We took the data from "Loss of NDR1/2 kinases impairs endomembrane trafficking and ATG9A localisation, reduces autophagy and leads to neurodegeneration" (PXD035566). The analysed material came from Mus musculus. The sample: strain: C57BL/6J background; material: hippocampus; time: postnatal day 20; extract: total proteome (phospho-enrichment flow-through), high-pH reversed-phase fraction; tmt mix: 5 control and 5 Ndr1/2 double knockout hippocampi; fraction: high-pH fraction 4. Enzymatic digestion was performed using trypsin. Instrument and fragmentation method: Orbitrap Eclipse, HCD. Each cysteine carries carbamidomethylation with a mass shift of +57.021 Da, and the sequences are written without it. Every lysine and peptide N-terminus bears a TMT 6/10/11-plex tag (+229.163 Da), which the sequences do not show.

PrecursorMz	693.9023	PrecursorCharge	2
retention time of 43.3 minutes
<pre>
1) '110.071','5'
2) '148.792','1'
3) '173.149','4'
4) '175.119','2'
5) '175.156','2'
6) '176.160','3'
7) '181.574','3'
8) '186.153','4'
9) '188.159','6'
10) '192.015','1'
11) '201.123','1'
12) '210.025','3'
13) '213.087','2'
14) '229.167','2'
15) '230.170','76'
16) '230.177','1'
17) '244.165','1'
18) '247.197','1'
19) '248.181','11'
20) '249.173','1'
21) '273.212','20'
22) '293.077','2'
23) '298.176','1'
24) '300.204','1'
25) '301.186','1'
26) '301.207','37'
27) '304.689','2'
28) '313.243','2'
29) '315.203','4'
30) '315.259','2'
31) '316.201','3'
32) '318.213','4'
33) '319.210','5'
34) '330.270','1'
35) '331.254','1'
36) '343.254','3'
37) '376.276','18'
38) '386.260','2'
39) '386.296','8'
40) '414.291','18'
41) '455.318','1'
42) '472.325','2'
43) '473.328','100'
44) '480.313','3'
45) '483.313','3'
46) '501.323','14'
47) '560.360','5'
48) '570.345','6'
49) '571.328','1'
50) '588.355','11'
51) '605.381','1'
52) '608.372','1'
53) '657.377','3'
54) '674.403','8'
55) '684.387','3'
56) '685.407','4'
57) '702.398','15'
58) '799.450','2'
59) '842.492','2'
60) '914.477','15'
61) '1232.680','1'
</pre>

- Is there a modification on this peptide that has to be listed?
  No modifications to list.

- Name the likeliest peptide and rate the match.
  ALSSNPDPK [near certain]

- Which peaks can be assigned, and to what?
  376.276 is y1 | 473.328 is y2 | 685.407 is y4 | 301.207 is b1 | 414.291 is b2 | 501.323 is b3 | 588.355 is b4 | 702.398 is b5 | 799.450 is b6 | 914.477 is b7 | 455.318 is y2-H2O | 571.328 is y3-NH3 | 483.313 is b3-H2O | 570.345 is b4-H2O | 684.387 is b5-H2O | 273.212 is a1 | 386.296 is a2 | 560.360 is a4 | 674.403 is a5 | 201.123 is int LS | 213.087 is int PD | 230.170 is intact tag

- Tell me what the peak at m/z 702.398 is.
  At m/z 702.398 the ion is b5, which denotes the first 5 residues (ALSSN), charge 1+.